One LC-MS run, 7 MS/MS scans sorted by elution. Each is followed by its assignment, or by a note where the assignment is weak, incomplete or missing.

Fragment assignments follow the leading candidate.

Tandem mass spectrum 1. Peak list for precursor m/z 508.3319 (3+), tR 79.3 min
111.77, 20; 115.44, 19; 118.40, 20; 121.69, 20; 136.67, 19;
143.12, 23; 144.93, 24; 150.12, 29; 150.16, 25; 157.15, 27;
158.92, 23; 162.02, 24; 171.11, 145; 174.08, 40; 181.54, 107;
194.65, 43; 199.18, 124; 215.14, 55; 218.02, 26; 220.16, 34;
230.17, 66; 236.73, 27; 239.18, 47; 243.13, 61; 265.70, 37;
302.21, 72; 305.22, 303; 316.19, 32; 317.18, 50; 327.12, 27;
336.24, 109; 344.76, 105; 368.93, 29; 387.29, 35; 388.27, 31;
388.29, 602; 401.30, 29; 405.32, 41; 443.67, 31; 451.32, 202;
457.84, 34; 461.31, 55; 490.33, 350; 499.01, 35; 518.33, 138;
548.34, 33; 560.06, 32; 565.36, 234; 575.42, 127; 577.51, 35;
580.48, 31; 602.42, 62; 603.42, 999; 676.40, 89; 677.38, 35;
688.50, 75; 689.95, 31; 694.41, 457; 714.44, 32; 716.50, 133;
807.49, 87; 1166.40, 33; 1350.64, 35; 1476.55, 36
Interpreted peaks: {"y1": 451.32, "y2": 565.36, "y3": 694.41, "y4": 807.49, "b2": 171.11, "b3": 603.42, "b3++": 302.21, "b4": 716.50, "y2-NH3": 548.34, "y3-H2O": 676.40, "y3-NH3": 677.38, "a2": 143.12, "a3": 575.42, "a4": 688.50, "internal IE-CO": 215.14, "internal IE": 243.13, "internal GK[TMTpro]": 490.33, "cleaved tag": 305.22}
Best hit: IGK[TMTpro]LIENK[TMTpro] (confidence 99%)
Mods: a TMTpro tag on K3 and a TMTpro tag on K8
Cleavages seen: 6 of 7
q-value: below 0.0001
From protein: Endoplasmic reticulum resident protein 29 (Erp29, P57759)

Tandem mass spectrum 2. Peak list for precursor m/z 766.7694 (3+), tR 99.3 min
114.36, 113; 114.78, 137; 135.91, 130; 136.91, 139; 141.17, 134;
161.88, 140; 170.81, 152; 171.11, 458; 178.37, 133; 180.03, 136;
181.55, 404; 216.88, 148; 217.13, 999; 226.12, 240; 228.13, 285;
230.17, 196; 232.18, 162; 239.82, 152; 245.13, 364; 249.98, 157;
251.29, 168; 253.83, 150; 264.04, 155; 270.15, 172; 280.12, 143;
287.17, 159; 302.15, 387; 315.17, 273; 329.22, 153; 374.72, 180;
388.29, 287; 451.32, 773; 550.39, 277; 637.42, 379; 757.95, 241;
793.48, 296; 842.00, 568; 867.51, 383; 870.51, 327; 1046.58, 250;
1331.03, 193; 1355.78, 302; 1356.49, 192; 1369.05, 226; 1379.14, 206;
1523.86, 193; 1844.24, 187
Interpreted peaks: {"y1": 451.32, "y2": 550.39, "y3": 637.42, "y5": 867.51, "y9++": 757.95, "y10++": 793.48, "y11++": 842.00, "y12++": 870.51, "b2": 171.11, "b3": 228.13, "b4": 315.17, "a4": 287.17, "internal GPA": 226.12, "internal PFG": 302.15}
Best hit: LGGSPFGPAGTGK[TMTpro]TESVK[TMTpro] (confidence 99%)
Mods: a TMTpro tag on K13 and a TMTpro tag on K18
Cleavages seen: 11 of 17
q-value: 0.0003
From protein: Cytoplasmic dynein 1 heavy chain 1 (Dync1h1, Q9JHU4)

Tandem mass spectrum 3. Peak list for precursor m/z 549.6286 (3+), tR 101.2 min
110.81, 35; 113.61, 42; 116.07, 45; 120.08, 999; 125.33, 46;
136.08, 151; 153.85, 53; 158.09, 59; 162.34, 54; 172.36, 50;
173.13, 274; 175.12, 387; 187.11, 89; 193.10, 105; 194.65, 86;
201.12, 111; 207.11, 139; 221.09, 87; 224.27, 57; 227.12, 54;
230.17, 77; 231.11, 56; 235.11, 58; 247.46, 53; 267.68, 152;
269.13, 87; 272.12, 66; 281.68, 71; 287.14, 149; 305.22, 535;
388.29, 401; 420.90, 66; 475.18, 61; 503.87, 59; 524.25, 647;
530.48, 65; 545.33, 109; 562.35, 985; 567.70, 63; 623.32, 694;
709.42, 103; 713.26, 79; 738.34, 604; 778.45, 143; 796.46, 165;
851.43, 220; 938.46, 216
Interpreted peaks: {"y1": 175.12, "y4": 524.25, "y5": 623.32, "y6": 738.34, "y7": 851.43, "y8": 938.46, "b2": 562.35, "b2++": 281.68, "b3": 709.42, "b4": 796.46, "y1-NH3": 158.09, "y2-NH3": 287.14, "b2-NH3": 545.33, "b4-H2O": 778.45, "internal SI-CO": 173.13, "internal GY-CO": 193.10, "internal SI": 201.12, "internal FS-CO": 207.11, "internal GY": 221.09, "internal FS": 235.11, "internal DVG": 272.12, "Imm-F": 120.08, "Imm-Y": 136.08, "cleaved tag": 305.22}
Best hit: K[TMTpro]EFSIDVGYER (confidence 55%); else [TMTpro]-KEFSIDVGYER (confidence 40%)
The peaks do not settle the modification site.
From protein: Actin-related protein 3 (Actr3, Q99JY9)

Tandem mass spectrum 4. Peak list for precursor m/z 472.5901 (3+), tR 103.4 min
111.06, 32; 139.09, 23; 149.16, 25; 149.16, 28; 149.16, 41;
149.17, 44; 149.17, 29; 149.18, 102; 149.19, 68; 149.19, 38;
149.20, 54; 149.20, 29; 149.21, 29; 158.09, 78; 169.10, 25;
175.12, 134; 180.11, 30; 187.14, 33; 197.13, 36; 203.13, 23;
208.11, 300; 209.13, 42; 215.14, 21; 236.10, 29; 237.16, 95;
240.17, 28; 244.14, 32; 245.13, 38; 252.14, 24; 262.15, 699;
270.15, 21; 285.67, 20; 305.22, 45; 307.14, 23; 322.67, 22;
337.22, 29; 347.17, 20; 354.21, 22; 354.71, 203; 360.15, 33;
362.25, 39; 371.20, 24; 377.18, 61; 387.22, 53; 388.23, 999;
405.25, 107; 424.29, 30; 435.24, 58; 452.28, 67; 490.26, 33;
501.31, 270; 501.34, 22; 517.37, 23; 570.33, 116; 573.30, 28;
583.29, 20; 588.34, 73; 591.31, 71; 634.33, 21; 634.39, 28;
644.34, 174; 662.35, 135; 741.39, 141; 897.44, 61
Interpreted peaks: no ion series assigned
Best hit: unknown

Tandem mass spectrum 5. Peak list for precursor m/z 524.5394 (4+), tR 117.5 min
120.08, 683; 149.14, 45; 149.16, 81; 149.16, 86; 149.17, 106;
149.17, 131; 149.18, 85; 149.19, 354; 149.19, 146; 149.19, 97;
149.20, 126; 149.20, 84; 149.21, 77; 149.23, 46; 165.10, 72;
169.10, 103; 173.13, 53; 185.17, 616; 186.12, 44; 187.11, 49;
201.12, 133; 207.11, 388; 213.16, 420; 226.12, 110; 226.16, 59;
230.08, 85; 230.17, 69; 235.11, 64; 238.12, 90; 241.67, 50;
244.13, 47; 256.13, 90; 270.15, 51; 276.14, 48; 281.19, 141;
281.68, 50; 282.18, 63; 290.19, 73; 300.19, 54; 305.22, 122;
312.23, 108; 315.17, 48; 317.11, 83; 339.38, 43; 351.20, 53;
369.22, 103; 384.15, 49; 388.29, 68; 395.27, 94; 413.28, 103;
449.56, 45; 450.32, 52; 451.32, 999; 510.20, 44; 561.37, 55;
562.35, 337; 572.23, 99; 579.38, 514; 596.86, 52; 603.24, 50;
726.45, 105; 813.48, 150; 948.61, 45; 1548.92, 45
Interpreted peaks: {"y1": 451.32, "y1++": 226.16, "y2": 579.38, "y2++": 290.19, "y3": 726.45, "y4": 813.48, "b2": 213.16, "b3": 312.23, "b4": 413.28, "y2-H2O": 561.37, "y2-NH3": 562.35, "y2-NH3++": 281.68, "b4-H2O": 395.27, "a2": 185.17, "internal PA": 169.10, "internal VT-CO": 173.13, "internal VS": 187.11, "internal VT": 201.12, "internal SF-CO": 207.11, "internal GVS-H2O": 226.12, "internal GGD": 230.08, "internal SF": 235.11, "internal PAS-H2O": 238.12, "internal GVS": 244.13, "internal PAS": 256.13, "internal TPA": 270.15, "internal FQ": 276.14, "internal VVT-H2O": 282.18, "internal VVT": 300.19, "internal AGVS": 315.17, "internal SGGD": 317.11, "internal VTPA": 369.22, "Imm-F": 120.08, "cleaved tag": 305.22}
Best hit: LVVTPASSGGDAAGVSFQK[TMTpro] (confidence 90%)
Mods: a TMTpro tag on K19
Cleavages seen: 7 of 18
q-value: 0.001
From protein: BTB/POZ domain-containing protein 17 (Btbd17, Q9DB72)

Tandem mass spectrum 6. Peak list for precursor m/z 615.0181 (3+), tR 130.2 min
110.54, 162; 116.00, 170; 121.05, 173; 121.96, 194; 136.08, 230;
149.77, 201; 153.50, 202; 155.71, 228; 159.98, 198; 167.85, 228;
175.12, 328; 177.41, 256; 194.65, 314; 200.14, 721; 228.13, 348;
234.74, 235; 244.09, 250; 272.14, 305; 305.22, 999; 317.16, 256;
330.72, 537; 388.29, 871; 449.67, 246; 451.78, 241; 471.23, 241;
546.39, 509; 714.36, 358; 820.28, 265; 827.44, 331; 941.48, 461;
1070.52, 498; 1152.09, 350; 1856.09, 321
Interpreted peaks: {"y1": 175.12, "y5": 714.36, "y6": 827.44, "y7": 941.48, "y8": 1070.52, "b2": 228.13, "b3++": 330.72, "b5++": 451.78, "y2-NH3": 272.14, "a2": 200.14, "Imm-Y": 136.08, "cleaved tag": 305.22}
Best hit: NLK[TMTpro]LENLVYYNR (confidence 99%)
Mods: a TMTpro tag on K3
Cleavages seen: 7 of 11
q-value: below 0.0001
From protein: CaM kinase-like vesicle-associated protein (Camkv, Q3UHL1)

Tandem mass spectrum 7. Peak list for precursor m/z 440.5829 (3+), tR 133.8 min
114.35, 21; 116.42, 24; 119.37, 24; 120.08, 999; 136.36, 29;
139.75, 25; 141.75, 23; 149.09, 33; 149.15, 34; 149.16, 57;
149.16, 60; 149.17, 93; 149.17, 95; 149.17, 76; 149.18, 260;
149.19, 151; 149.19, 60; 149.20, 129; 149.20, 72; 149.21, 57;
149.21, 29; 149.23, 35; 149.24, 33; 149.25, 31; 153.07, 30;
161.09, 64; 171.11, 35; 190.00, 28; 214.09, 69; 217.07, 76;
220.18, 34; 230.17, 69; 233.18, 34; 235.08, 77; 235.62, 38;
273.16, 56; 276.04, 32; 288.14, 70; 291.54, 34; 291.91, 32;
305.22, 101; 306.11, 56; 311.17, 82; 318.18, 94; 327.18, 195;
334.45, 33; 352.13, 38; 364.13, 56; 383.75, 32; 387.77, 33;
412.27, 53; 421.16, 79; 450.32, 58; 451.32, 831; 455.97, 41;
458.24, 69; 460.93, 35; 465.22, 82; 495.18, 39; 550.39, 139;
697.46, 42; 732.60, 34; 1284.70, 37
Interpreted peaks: {"y1": 451.32, "y2": 550.39, "y3": 697.46, "b2": 171.11, "b3": 318.18, "b4": 465.22, "internal M[Oxidation]S-H2O": 217.07, "internal M[Oxidation]S": 235.08, "internal M[Oxidation]SA": 306.11, "internal GFM[Oxidation]": 352.13, "Imm-F": 120.08, "cleaved tag": 305.22}
Best hit: LGFM[Oxidation]SAFVK[TMTpro] (confidence 99%)
Mods: oxidation on M4 and a TMTpro tag on K9
Cleavages seen: 6 of 8
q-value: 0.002
From protein: Dihydrolipoyllysine-residue succinyltransferase component of 2-oxoglutarate dehydrogenase complex, mitochondrial (Dlst, Q9D2G2)

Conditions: The sample analysed here came from Mus musculus. Digestion of the proteins employed trypsin. Analysis was carried out on Orbitrap Fusion.